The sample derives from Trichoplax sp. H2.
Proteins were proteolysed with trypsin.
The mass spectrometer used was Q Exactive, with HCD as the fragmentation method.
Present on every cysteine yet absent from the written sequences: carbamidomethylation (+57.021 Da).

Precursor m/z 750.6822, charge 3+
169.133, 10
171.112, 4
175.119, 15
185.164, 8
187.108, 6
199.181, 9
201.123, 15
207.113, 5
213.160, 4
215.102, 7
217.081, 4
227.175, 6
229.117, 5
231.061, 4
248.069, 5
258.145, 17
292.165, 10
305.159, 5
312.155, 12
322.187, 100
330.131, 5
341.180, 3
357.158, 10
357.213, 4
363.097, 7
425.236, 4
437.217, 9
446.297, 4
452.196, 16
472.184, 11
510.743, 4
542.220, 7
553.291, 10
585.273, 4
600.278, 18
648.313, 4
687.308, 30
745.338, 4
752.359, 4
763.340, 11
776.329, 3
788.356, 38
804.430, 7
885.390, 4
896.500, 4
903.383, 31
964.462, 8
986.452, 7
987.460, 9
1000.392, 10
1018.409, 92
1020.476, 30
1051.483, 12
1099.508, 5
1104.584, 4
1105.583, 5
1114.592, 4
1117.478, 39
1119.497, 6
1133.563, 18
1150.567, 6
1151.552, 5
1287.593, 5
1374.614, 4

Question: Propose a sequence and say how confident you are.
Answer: YKCPVDISGLVDDTSYDFR
Confidence in the match: confident, 99%

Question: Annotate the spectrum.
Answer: 171.112 internal GL, 175.119 y1, 185.164 internal LV-CO, 187.108 internal VD-CO, 201.123 internal IS, 213.160 internal LV, 215.102 internal VD, 217.081 internal DT, 229.117 internal DI, 231.061 internal DD, 258.145 internal ISG, 292.165 b2, 305.159 y2-NH3, 312.155 internal PVD, 322.187 y2, 330.131 internal VDD, 357.158 internal CPV, 357.213 internal SGLV, 425.236 internal PVDI, 437.217 y3, 452.196 b3, 472.184 internal CPVD, 510.743 b9 2+, 600.278 y4, 648.313 b5, 687.308 y5, 745.338 b6-H2O, 763.340 b6, 788.356 y6, 903.383 y7, 1000.392 y8-H2O, 1018.409 y8, 1020.476 b9, 1117.478 y9, 1133.563 b10, 1287.593 y11, 1374.614 y12

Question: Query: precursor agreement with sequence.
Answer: Error in ppm: -2.8 (calculated m/z 750.6843).